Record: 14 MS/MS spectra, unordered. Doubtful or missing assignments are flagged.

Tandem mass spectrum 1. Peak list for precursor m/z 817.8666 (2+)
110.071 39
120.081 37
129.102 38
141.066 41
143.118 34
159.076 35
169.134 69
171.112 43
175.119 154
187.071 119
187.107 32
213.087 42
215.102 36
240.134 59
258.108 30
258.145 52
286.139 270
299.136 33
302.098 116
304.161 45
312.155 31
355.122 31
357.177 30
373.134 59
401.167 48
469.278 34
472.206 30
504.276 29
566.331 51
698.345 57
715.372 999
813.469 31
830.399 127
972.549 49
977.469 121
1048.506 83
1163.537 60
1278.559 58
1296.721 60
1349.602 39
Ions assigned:
175.119 → y(1) +R
304.161 → y(2) +E
504.276 → y(4) +SI
715.372 → y(6) +PN
830.399 → y(7) +D
977.469 → y(8) +F
1048.506 → y(9) +A
1163.537 → y(10) +D
1278.559 → y(11) +D
1349.602 → y(12) +A
187.071 → b(2) +AD
286.139 → b(3) +V
357.177 → b(4) +A
472.206 → b(5) +D
698.345 → y(6)-17
159.076 → a(2)
258.145 → a(3)
143.118 → int VA-28
171.112 → int VA
187.107 → int DV-28
213.087 → int DP
215.102 → int DV
299.136 → int PNS
302.098 → int ADD
373.134 → int ADDA
401.167 → int DVAD
120.081 → Imm-F
Sequence: ADVADDAFDPNSIER
Chance of being right: 0.99
Theoretical neutral mass: 1633.7220 Da
Backbone bonds with an ion: 11 of 14
Precursor neutral mass: 1633.719 Da

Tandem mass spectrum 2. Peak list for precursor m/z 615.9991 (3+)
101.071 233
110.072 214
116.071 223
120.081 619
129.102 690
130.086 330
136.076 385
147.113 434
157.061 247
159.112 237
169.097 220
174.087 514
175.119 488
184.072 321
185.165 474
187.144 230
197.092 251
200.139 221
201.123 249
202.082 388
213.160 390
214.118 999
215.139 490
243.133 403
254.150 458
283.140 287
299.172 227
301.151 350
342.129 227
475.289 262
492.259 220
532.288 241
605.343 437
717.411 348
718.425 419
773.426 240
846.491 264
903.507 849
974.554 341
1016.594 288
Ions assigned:
147.113 → y(1) +K
475.289 → y(4) +TQV
717.411 → y(6) +LE
974.554 → y(8) +EK
773.426 → y(13)^2+
202.082 → b(2) +NS
301.151 → b(3) +V
129.102 → y(1)-18
130.086 → y(1)-17
184.072 → b(2)-18
283.140 → b(3)-18
174.087 → a(2)
101.071 → Imm-Q
Sequence: NSVLESE[Methyl]VEKLETQVK
Chance of being right: 0.20
Competing matches: NSVLE[Methyl]SEVEKLETQVK, 0.20; none of these, 0.60
Precursor neutral mass: 1844.975 Da

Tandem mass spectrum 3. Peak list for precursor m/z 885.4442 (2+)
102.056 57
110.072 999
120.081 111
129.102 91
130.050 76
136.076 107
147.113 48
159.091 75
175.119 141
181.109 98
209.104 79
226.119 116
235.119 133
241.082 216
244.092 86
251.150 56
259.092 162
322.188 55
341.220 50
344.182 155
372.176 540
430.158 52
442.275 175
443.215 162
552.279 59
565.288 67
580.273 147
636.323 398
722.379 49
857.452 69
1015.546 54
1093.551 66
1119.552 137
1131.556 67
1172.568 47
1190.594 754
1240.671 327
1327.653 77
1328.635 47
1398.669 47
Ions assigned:
175.119 → y(1) +R
442.275 → y(4) +PLG
1015.546 → y(9)
1240.671 → y(11) +PQ
430.158 → b(5)
102.056 → Imm-E
Sequence: GEDGAVPQMETIVPLGR as its M+1 isotope
Chance of being right: 0.70
Competing matches: none of these, 0.30
Precursor neutral mass: 1768.874 Da (M+1 peak)

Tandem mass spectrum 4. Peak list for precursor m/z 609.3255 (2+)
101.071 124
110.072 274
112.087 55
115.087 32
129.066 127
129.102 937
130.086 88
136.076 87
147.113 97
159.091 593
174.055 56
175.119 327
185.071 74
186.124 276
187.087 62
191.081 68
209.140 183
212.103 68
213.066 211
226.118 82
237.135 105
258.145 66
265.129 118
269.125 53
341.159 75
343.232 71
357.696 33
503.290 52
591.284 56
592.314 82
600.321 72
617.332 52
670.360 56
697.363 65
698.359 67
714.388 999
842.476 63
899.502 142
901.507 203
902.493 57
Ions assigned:
147.113 → y(1) +K
902.493 → y(8)
186.124 → b(2) +KG
129.102 → y(1)-18
130.086 → y(1)-17
258.145 → y(2)-18
600.321 → p-17^2+
Sequence: KGELAAELEEK as its M+1 isotope
Chance of being right: 0.35
Competing matches: KGEIVVEGETR as its M+1 isotope, 0.30; none of these, 0.35
Precursor neutral mass: 1216.636 Da (M+1 peak)

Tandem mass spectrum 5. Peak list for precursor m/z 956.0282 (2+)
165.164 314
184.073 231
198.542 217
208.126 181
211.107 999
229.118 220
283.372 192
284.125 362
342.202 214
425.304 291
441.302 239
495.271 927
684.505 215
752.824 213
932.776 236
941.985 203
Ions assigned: no assignments
Sequence: unidentified
Precursor neutral mass: 1910.042 Da

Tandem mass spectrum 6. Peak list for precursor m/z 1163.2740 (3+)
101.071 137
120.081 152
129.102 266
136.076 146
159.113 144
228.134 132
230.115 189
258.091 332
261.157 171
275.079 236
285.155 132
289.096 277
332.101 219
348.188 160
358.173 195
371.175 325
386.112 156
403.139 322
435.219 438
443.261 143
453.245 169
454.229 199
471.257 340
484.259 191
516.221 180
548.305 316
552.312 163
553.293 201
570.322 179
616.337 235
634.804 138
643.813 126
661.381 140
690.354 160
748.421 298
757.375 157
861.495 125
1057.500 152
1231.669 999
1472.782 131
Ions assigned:
261.157 → y(2) +NK
348.188 → y(3) +S
435.219 → y(4) +S
548.305 → y(5) +L
661.381 → y(6) +L
748.421 → y(7) +S
861.495 → y(8) +L
1231.669 → y(11) +PC[Carbamidomethyl]L
616.337 → y(11)^2+
358.173 → b(4)
471.257 → b(5) +I
570.322 → b(6) +V
1057.500 → b(11)
129.102 → y(1)-18
453.245 → b(5)-18
454.229 → b(5)-17
552.312 → b(6)-18
553.293 → b(6)-17
159.113 → a(2)
443.261 → a(5)
228.134 → int NI
230.115 → int QT
258.091 → int PC[Carbamidomethyl]
275.079 → int NC[Carbamidomethyl]
285.155 → int GNI
289.096 → int C[Carbamidomethyl]GA
332.101 → int NC[Carbamidomethyl]G
371.175 → int LPC[Carbamidomethyl]
403.139 → int NC[Carbamidomethyl]GA
484.259 → int LPC[Carbamidomethyl]L
101.071 → Imm-Q
Sequence: SVGNIVTGDDVQTQVIINC[Carbamidomethyl]GALPC[Carbamidomethyl]LLSLLSSNK as its M+2 isotope
Chance of being right: 0.80
Competing matches: SVGNIVTGDDVQTQVIIN[Deamidated]C[Carbamidomethyl]GALPC[Carbamidomethyl]LLSLLSSNK as its M+1 isotope, 0.05
Precursor neutral mass: 3486.800 Da (M+2 peak)

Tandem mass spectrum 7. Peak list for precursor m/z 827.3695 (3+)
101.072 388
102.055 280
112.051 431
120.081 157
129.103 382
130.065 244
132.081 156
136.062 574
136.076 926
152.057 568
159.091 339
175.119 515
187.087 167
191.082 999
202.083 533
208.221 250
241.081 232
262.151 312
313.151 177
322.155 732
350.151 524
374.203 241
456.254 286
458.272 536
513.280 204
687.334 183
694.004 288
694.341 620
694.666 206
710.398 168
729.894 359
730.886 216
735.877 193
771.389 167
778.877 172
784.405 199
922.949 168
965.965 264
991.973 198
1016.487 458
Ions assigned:
175.119 → y(1) +R
262.151 → y(2) +S
458.272 → y(4) +PV
350.151 → b(2) +YW
513.280 → y(10)-98^2+
735.877 → y(15)-98^2+
771.389 → y(16)-98^2+
965.965 → y(20)-98^2+
1016.487 → y(21)-98^2+
322.155 → a(2)
102.055 → Imm-E
136.076 → Imm-Y
159.091 → Imm-W
Sequence: YWTSSNTASAASEPSSARS[Phospho]PVSR as its M+1 isotope
Chance of being right: 0.70
Competing matches: YWTSSNTASAASEPS[Phospho]SARSPVSR as its M+1 isotope, 0.10; YWTSSNTASAASEPSS[Phospho]ARSPVSR as its M+1 isotope, 0.10
Precursor neutral mass: 2479.087 Da (M+1 peak)

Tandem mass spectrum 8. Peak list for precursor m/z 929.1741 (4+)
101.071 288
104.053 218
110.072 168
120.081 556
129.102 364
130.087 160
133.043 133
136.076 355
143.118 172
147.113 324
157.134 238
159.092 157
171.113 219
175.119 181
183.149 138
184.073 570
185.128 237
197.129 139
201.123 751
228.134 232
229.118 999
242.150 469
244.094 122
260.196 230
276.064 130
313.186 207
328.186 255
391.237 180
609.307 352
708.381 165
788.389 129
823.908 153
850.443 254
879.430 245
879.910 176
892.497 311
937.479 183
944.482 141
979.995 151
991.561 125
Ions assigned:
147.113 → y(1) +K
260.196 → y(2) +L
391.237 → y(3) +M
609.307 → y(5) +SM
708.381 → y(6) +V
892.497 → y(8) +AL
991.561 → y(9) +V
788.389 → y(14)^2+
823.908 → y(15)^2+ +A
944.482 → y(17)^2+ +LQ
979.995 → y(18)^2+ +A
229.118 → b(2) +DL
328.186 → b(3) +V
129.102 → y(1)-18
130.087 → y(1)-17
879.430 → y(16)-17^2+
201.123 → a(2)
143.118 → int GI-28
157.134 → int IA-28
171.113 → int GI
185.128 → int IA
228.134 → int VQ
242.150 → int LQ
244.094 → int QD
276.064 → int DC[Carbamidomethyl]
313.186 → int ALQ
101.071 → Imm-Q
104.053 → Imm-M
110.072 → Imm-H
120.081 → Imm-F
133.043 → Imm-C(cam)
Sequence: DLVQDC[Carbamidomethyl]NFDC[Carbamidomethyl]NDSGIALQAMDNSHVALVSMMLK as its M+2 isotope
Chance of being right: 0.75
Competing matches: DLVQDC[Carbamidomethyl]NFDC[Carbamidomethyl]N[Deamidated]DSGIALQAMDNSHVALVSMMLK as its M+1 isotope, 0.05; DLVQDC[Carbamidomethyl]N[Deamidated]FDC[Carbamidomethyl]NDSGIALQAMDNSHVALVSMMLK as its M+1 isotope, 0.05
Precursor neutral mass: 3712.667 Da (M+2 peak)

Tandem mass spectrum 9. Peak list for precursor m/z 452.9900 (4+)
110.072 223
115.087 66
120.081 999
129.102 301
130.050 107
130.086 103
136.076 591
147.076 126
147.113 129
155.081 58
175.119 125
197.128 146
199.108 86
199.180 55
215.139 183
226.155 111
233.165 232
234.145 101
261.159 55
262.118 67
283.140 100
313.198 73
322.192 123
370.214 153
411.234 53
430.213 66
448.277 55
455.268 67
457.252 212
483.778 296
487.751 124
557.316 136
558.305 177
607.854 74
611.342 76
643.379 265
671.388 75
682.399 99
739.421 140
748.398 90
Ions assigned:
147.113 → y(1) +K
234.145 → y(2) +S
448.277 → y(4) +TL
611.342 → y(5) +Y
748.398 → y(6) +H
487.751 → y(8)^2+ +PE
226.155 → b(2) +KP
411.234 → b(4) +GQ
558.305 → b(5) +F
671.388 → b(6) +L
129.102 → y(1)-18
130.086 → y(1)-17
457.252 → b(8)-18^2+
155.081 → int PG
197.128 → int TL-18
215.139 → int TL
233.165 → int FL-28
261.159 → int FL
283.140 → int PGQ
110.072 → Imm-H
120.081 → Imm-F
136.076 → Imm-Y
Sequence: KPGQFLYPEHYTLSK as its M+1 isotope
Chance of being right: 0.99
Theoretical neutral mass: 1806.9305 Da
Backbone bonds with an ion: 10 of 14
Precursor neutral mass: 1807.931 Da (M+1 peak)

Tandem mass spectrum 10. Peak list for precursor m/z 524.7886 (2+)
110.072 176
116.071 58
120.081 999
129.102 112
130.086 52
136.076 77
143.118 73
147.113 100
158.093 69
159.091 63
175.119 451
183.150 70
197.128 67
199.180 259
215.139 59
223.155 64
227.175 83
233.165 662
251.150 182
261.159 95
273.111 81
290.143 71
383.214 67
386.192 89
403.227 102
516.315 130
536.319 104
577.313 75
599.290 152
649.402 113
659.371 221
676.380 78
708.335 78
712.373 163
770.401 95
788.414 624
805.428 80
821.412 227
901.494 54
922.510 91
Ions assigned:
175.119 → y(1) +R
290.143 → y(2) +D
403.227 → y(3) +I
516.315 → y(4) +L
659.371 → y(5) +E[Methyl]
788.414 → y(6) +E
901.494 → y(7) +I
261.159 → b(2) +FI
158.093 → y(1)-17
770.401 → y(6)-18
386.192 → y(6)-17^2+
233.165 → a(2)
199.180 → int LI-28
227.175 → int LI
120.081 → Imm-F
Sequence: FIEE[Methyl]LIDR
Chance of being right: 0.90
Theoretical neutral mass: 1047.5601 Da
Backbone bonds with an ion: 7 of 7
Precursor neutral mass: 1047.563 Da

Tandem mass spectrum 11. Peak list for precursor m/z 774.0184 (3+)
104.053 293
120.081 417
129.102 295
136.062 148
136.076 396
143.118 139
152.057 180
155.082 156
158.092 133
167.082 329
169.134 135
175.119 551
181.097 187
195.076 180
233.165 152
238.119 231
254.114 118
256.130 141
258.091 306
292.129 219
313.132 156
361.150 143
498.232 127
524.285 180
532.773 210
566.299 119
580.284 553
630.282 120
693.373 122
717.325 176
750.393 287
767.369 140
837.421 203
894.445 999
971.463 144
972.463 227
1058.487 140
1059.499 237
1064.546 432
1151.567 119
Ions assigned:
175.119 → y(1) +R
580.284 → y(5)
693.373 → y(6) +I
750.393 → y(7) +G
837.421 → y(8) +S
894.445 → y(9) +G
1064.546 → y(11) +GI
532.773 → y(11)^2+
292.129 → b(2) +YQ
158.092 → y(1)-17
361.150 → b(3)-98
717.325 → b(7)-98
155.082 → int PG
238.119 → int PSA-18
256.130 → int PSA
498.232 → int PGTANG
120.081 → Imm-F
136.076 → Imm-Y
Sequence: YQS[Phospho]PSATPGTANGIGSGIGFNSR as its M+1 isotope
Chance of being right: 0.55
Competing matches: YQSPSAT[Phospho]PGTANGIGSGIGFNSR as its M+1 isotope, 0.25; YQSPS[Phospho]ATPGTANGIGSGIGFNSR as its M+1 isotope, 0.05; none of these, 0.15
Precursor neutral mass: 2319.033 Da (M+1 peak)

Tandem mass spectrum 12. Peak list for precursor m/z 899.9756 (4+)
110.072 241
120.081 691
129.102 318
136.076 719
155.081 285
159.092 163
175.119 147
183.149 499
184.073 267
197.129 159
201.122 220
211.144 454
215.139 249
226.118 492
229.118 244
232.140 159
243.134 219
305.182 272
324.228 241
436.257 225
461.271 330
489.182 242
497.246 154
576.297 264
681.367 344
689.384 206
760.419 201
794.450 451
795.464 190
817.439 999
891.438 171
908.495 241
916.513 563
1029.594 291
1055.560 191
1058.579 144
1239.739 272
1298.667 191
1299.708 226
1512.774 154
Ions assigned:
305.182 → y(3) +GTK
461.271 → y(5) +GV
576.297 → y(6) +D
689.384 → y(7) +I
760.419 → y(8) +A
817.439 → y(9) +G
916.513 → y(10) +V
1029.594 → y(11) +I
1239.739 → y(13) +PI
497.246 → b(5)
681.367 → b(7) +AI
794.450 → b(8) +I
908.495 → b(10) +GG
1055.560 → b(11) +F
129.102 → y(1)-18
155.081 → int PG
183.149 → int PI-28
201.122 → int LS
211.144 → int PI
226.118 → int PGA
229.118 → int EV
324.228 → int PII
436.257 → int PGAPI
120.081 → Imm-F
136.076 → Imm-Y
Sequence: RPGADAIIGGFGGEVDLSQAGYPGAPIIVGAIDGVGTK as its M+1 isotope
Chance of being right: 0.85
Competing matches: none of these, 0.15
Theoretical neutral mass: 3594.8682 Da
Backbone bonds with an ion: 14 of 37
Precursor neutral mass: 3595.873 Da (M+1 peak)

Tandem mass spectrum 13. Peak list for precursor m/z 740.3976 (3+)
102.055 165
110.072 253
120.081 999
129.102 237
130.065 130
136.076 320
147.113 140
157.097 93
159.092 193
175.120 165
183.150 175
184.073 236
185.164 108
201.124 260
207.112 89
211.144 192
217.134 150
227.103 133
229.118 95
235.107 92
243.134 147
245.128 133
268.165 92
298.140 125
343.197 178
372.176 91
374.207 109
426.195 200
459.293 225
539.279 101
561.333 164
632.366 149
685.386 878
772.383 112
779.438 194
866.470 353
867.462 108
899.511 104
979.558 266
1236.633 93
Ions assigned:
147.113 → y(1) +K
459.293 → y(4) +AQL
685.386 → y(6) +PE
343.197 → y(6)^2+
899.511 → y(8) +TL
772.383 → b(6)
129.102 → y(1)-18
867.462 → b(7)-18
298.140 → int PEA
372.176 → int LEE
426.195 → int PEAQ
539.279 → int PEAQL
102.055 → Imm-E
120.081 → Imm-F
159.092 → Imm-W
Sequence: WTLEELIESFATLPEAQLK as its M+1 isotope
Chance of being right: 0.85
Competing matches: none of these, 0.15
Theoretical neutral mass: 2217.1569 Da
Backbone bonds with an ion: 5 of 18
Precursor neutral mass: 2218.171 Da (M+1 peak)

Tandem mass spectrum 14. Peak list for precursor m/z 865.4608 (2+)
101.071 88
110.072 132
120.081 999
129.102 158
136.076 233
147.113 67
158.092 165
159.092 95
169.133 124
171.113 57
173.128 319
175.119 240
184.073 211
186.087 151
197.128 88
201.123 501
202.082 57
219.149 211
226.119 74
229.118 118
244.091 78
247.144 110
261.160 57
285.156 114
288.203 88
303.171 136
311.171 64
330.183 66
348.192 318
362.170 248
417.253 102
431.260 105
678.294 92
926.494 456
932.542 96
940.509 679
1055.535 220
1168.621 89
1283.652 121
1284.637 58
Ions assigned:
175.119 → y(1) +R
288.203 → y(2) +I
431.260 → y(3) +E[Methyl]
940.509 → y(8)
1055.535 → y(9) +D
1168.621 → y(10) +L
1283.652 → y(11) +D
201.123 → b(2) +SL
348.192 → b(3) +F
158.092 → y(1)-17
330.183 → b(3)-18
173.128 → a(2)
219.149 → int FV-28
229.118 → int DL
247.144 → int FV
261.160 → int LF
362.170 → int FVD
120.081 → Imm-F
Sequence: SLFVDLDPSPIDE[Methyl]IR
Chance of being right: 0.45
Competing matches: SLFVDLD[Methyl]PSPIDEIR, 0.35; SLFVDLDPSPID[Methyl]EIR, 0.05; none of these, 0.15
Precursor neutral mass: 1728.907 Da

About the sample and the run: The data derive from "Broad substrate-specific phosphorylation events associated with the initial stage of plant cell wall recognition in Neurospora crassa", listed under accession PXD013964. The biological source of the sample is Neurospora crassa. The protease here was trypsin. The peptides were measured on Q Exactive.